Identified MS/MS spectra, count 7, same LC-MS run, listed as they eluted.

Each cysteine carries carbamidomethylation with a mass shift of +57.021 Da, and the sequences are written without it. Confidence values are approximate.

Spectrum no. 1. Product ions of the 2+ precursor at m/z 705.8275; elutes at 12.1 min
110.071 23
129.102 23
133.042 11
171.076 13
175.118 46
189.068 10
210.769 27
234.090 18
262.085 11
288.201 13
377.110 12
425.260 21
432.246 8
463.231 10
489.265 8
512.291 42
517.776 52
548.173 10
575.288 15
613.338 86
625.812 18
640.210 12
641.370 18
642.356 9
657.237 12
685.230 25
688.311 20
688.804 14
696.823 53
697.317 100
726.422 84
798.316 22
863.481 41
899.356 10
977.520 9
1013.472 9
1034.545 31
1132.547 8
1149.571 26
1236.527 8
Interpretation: CTDGNHLTSHLR
Reliability: 90%
Modifications: only the fixed ones
Share of listed intensity explained: 83%
Fragment matches:
110.071 23 Imm-H
129.102 23 none
133.042 11 a1
171.076 13 none
175.118 46 y1
189.068 10 none
210.769 27 none
234.090 18 a2
262.085 11 b2
288.201 13 y2
377.110 12 b3
425.260 21 y3
432.246 8 y7++
463.231 10 none
489.265 8 y8++
512.291 42 y4
517.776 52 y9++
548.173 10 b5
575.288 15 y10++
613.338 86 y5
625.812 18 y11++
640.210 12 none
641.370 18 none
642.356 9 none
657.237 12 a6
685.230 25 b6
688.311 20 none
688.804 14 none
696.823 53 parent-H2O++
697.317 100 parent-NH3++
726.422 84 y6
798.316 22 b7
863.481 41 y7
899.356 10 b8
977.520 9 y8
1013.472 9 none
1034.545 31 y9
1132.547 8 y10-NH3
1149.571 26 y10
1236.527 8 b11

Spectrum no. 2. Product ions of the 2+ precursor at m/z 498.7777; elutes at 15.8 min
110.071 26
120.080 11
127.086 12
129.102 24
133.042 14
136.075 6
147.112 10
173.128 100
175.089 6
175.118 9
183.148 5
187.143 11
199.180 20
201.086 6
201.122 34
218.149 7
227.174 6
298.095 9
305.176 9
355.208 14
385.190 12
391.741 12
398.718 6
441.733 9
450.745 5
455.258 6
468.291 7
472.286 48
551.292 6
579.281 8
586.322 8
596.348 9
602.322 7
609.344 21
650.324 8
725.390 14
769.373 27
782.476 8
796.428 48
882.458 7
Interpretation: SLAEQLHAK
Reliability: 99%
Modifications: none
Share of listed intensity explained: 51%
From protein: Collagen alpha-1(IV) chain-like (LOC116305971, A0A6P8IXE8)
Location: 890-898
Fragment matches:
110.071 26 Imm-H
120.080 11 none
127.086 12 none
129.102 24 y1-H2O
133.042 14 none
136.075 6 none
147.112 10 y1
173.128 100 a2
175.089 6 none
175.118 9 none
183.148 5 none
187.143 11 none
199.180 20 none
201.086 6 int AE
201.122 34 b2
218.149 7 y2
227.174 6 none
298.095 9 none
305.176 9 none
355.208 14 y3
385.190 12 none
391.741 12 none
398.718 6 y7++
441.733 9 none
450.745 5 none
455.258 6 y8++
468.291 7 y4
472.286 48 none
551.292 6 none
579.281 8 none
586.322 8 none
596.348 9 y5
602.322 7 none
609.344 21 none
650.324 8 none
725.390 14 y6
769.373 27 none
782.476 8 none
796.428 48 y7
882.458 7 none

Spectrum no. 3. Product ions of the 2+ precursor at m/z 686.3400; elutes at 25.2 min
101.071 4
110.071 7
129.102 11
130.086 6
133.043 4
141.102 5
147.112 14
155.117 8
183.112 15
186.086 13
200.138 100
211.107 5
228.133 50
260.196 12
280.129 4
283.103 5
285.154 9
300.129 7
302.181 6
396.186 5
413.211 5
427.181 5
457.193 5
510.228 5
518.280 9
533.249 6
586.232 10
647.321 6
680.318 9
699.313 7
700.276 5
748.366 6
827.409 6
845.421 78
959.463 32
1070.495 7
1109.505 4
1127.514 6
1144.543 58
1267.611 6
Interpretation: NLGQNPTEEEIK
Reliability: 99%
Modifications: none
Share of listed intensity explained: 84%
From protein: Calmodulin-like (LOC116305663, A0A6P8IVY9)
Location: 39-50
Fragment matches:
101.071 4 Imm-Q
110.071 7 none
129.102 11 y1-H2O
130.086 6 y1-NH3
133.043 4 none
141.102 5 none
147.112 14 y1
155.117 8 none
183.112 15 none
186.086 13 int GQ
200.138 100 a2
211.107 5 b2-NH3
228.133 50 b2
260.196 12 y2
280.129 4 none
283.103 5 none
285.154 9 b3
300.129 7 int GQN
302.181 6 none
396.186 5 b4-NH3
413.211 5 b4
427.181 5 none
457.193 5 int PTEE
510.228 5 b5-NH3
518.280 9 y4
533.249 6 none
586.232 10 int PTEEE
647.321 6 y5
680.318 9 none
699.313 7 int PTEEEI
700.276 5 none
748.366 6 y6
827.409 6 y7-H2O
845.421 78 y7
959.463 32 y8
1070.495 7 y9-NH3
1109.505 4 none
1127.514 6 y10-NH3
1144.543 58 y10
1267.611 6 none

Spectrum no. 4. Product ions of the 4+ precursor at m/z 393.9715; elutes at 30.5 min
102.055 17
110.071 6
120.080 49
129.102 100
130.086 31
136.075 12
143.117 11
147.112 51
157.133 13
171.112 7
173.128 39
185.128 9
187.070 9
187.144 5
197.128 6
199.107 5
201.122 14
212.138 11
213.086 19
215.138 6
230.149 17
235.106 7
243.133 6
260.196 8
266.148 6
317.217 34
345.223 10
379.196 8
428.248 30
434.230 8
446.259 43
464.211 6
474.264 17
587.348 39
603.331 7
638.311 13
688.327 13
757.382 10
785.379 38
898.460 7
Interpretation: KTPPAKEDFLEGLK
Reliability: 90%
Modifications: none
Share of listed intensity explained: 58%
From protein: Myosin-2 essential light chain-like (LOC116306524, A0A6P8J4P7)
Location: 76-89
Fragment matches:
102.055 17 Imm-E
110.071 6 none
120.080 49 Imm-F
129.102 100 y1-H2O
130.086 31 y1-NH3
136.075 12 none
143.117 11 none
147.112 51 y1
157.133 13 none
171.112 7 none
173.128 39 none
185.128 9 none
187.070 9 none
187.144 5 none
197.128 6 none
199.107 5 none
201.122 14 none
212.138 11 b2-H2O
213.086 19 none
215.138 6 none
230.149 17 b2
235.106 7 none
243.133 6 none
260.196 8 y2
266.148 6 int PPA
317.217 34 y3
345.223 10 none
379.196 8 none
428.248 30 y4-H2O
434.230 8 b8++
446.259 43 y4
464.211 6 none
474.264 17 none
587.348 39 none
603.331 7 none
638.311 13 int PPAKED
688.327 13 int PAKEDF
757.382 10 none
785.379 38 none
898.460 7 none

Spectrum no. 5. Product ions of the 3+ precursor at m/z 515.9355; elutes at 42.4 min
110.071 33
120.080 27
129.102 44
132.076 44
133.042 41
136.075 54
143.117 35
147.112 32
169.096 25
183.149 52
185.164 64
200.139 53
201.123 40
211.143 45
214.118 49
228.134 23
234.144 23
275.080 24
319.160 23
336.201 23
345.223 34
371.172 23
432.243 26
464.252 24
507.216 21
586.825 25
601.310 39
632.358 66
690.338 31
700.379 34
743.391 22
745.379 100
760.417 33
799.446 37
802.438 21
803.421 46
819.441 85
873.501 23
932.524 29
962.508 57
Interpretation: VNCPLYVVHVMSK
Reliability: 99%
Modifications: only the fixed ones
Share of listed intensity explained: 35%
From protein: dihydropyrimidinase (LOC116307765, A0A6P8JAU8)
Location: 240-252
Fragment matches:
110.071 33 Imm-H
120.080 27 none
129.102 44 y1-H2O
132.076 44 none
133.042 41 Imm-C(cam)
136.075 54 Imm-Y
143.117 35 none
147.112 32 y1
169.096 25 none
183.149 52 none
185.164 64 none
200.139 53 none
201.123 40 none
211.143 45 none
214.118 49 b2
228.134 23 none
234.144 23 y2
275.080 24 none
319.160 23 none
336.201 23 int VVH
345.223 34 none
371.172 23 int CPL
432.243 26 none
464.252 24 y4
507.216 21 none
586.825 25 y10++
601.310 39 y5
632.358 66 none
690.338 31 none
700.379 34 y6
743.391 22 none
745.379 100 none
760.417 33 none
799.446 37 y7
802.438 21 none
803.421 46 none
819.441 85 none
873.501 23 none
932.524 29 none
962.508 57 y8

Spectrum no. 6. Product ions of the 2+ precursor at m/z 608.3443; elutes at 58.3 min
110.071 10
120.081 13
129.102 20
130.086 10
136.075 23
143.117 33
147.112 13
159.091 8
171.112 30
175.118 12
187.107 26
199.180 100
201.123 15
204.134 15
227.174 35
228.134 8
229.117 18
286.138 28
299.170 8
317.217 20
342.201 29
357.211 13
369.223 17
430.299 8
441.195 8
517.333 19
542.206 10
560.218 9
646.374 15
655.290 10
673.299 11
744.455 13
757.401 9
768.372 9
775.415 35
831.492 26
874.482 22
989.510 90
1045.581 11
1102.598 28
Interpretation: ILDVEESLLGK
Reliability: 99%
Modifications: none
Share of listed intensity explained: 72%
From protein: Calbindin-32-like isoform X1 (LOC116306424, A0A6P8J2P9)
Location: 84-94
Fragment matches:
110.071 10 none
120.081 13 none
129.102 20 y1-H2O
130.086 10 y1-NH3
136.075 23 none
143.117 33 int LG-CO
147.112 13 y1
159.091 8 none
171.112 30 int LG
175.118 12 none
187.107 26 y2-NH3
199.180 100 a2
201.123 15 int SL
204.134 15 y2
227.174 35 b2
228.134 8 none
229.117 18 int LD
286.138 28 none
299.170 8 none
317.217 20 y3
342.201 29 b3
357.211 13 none
369.223 17 none
430.299 8 y4
441.195 8 none
517.333 19 y5
542.206 10 none
560.218 9 none
646.374 15 y6
655.290 10 none
673.299 11 none
744.455 13 none
757.401 9 y7-H2O
768.372 9 b7-H2O
775.415 35 y7
831.492 26 none
874.482 22 y8
989.510 90 y9
1045.581 11 none
1102.598 28 y10

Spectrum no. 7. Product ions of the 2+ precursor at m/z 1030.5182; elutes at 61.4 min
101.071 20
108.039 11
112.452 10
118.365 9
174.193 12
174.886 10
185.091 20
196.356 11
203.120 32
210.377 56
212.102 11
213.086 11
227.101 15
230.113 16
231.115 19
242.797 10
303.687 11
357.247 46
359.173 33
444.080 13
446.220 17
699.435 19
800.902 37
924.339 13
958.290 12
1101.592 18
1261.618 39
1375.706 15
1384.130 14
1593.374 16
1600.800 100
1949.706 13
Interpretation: MVQTPEICCELTLQPIK
Reliability: 90%
Modifications: only the fixed ones
Share of listed intensity explained: 59%
From protein: Uroporphyrinogen decarboxylase (LOC116294833, A0A6P8HPR4)
Location: 59-75
Fragment matches:
101.071 20 Imm-Q
108.039 11 none
112.452 10 none
118.365 9 none
174.193 12 none
174.886 10 none
185.091 20 none
196.356 11 none
203.120 32 a2
210.377 56 none
212.102 11 int QT-H2O
213.086 11 none
227.101 15 int PE
230.113 16 int QT
231.115 19 b2
242.797 10 none
303.687 11 none
357.247 46 y3
359.173 33 b3
444.080 13 none
446.220 17 none
699.435 19 y6
800.902 37 y13++
924.339 13 none
958.290 12 none
1101.592 18 y9
1261.618 39 y10
1375.706 15 none
1384.130 14 none
1593.374 16 none
1600.800 100 y13
1949.706 13 none

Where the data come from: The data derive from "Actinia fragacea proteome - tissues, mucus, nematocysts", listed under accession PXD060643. Organism(s): Actinia fragacea. Enzymatic digestion was performed using trypsin. Measurements were performed with Q Exactive HF as the instrument.